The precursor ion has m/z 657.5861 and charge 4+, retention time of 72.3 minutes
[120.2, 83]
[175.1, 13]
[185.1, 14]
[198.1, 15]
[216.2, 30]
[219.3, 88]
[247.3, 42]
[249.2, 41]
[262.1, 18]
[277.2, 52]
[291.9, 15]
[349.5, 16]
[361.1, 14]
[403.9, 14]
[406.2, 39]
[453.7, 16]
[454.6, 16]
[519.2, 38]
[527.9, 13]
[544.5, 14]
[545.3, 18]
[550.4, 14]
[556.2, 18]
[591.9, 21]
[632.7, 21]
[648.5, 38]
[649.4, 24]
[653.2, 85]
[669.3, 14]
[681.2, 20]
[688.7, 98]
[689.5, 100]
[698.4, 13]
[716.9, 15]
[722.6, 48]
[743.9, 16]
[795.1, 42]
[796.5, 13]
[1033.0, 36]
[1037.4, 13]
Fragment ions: no assignments
Hits: unidentified

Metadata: Organism(s): Mus musculus. Sample conditions: material: retina; genotype: RhoP23H/WT heterozygous; health: retinitis pigmentosa model (autosomal dominant). The digesting enzyme was trypsin. The instrument was Orbitrap Fusion Lumos, and the fragmentation method was HCD. The fragment scans are low resolution (about ±0.5 m/z).